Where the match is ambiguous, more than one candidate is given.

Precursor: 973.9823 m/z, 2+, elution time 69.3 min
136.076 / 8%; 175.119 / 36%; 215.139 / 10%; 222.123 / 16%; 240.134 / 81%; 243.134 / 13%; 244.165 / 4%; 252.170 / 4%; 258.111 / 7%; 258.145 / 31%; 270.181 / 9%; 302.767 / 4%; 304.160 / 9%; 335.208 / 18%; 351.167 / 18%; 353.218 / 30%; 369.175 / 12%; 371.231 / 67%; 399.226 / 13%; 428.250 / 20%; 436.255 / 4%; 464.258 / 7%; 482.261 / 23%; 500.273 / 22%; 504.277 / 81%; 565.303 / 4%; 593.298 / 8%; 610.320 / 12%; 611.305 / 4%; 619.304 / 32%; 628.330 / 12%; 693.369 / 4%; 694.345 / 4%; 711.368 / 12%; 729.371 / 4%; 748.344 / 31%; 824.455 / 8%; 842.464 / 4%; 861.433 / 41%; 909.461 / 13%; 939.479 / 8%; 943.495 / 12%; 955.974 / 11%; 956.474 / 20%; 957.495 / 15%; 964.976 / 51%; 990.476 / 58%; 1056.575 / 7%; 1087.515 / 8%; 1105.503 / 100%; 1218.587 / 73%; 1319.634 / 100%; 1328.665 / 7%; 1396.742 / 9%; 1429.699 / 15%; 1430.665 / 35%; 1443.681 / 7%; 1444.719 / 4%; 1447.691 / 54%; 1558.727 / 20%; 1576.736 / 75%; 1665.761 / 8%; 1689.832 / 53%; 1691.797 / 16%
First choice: AK(+58.01)LEQTLDELEDSLER
Probability: 0.50
Other contenders: (+58.01)-AKLEQTLDELEDSLER - 0.10
The doubt is over which residue is modified.
Measured neutral mass: 1945.950 Da
Assigned peaks (top candidate):
1105.503	y9
1319.634	y11
504.277	y4
240.134	b2-H2O
1576.736	y13
1218.587	y10
371.231	b3
990.476	y8
1447.691	y12
1689.832	y14
964.976	precursor-H2O^2
861.433	y7
175.119	y1
1430.665	y12-NH3
619.304	y5
748.344	y6
258.145	b2
353.218	b3-H2O
482.261	b4-H2O
500.273	b4
1558.727	y13-H2O
957.495	b8
1429.699	y12-H2O
243.134	internal-LE
610.320	b5-H2O
711.368	b6-H2O
628.330	b5
215.139	internal-TL
304.160	y2
939.479	b8-H2O
824.455	b7-H2O
1443.681	b12
1328.665	b11
258.111	internal-EQ
729.371	b6
611.305	b5-NH3
842.464	b7

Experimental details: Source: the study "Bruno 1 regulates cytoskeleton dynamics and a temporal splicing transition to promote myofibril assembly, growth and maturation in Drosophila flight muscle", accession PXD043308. Sample from Drosophila melanogaster. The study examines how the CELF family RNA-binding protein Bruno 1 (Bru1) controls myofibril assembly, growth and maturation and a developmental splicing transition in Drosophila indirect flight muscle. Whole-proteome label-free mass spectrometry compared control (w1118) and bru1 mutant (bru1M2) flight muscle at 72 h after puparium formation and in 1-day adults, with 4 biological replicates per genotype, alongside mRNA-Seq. Sample details: material: flight muscle. Peptides were produced with trypsin as the protease. Note that the data were acquired on Q Exactive HF with HCD fragmentation.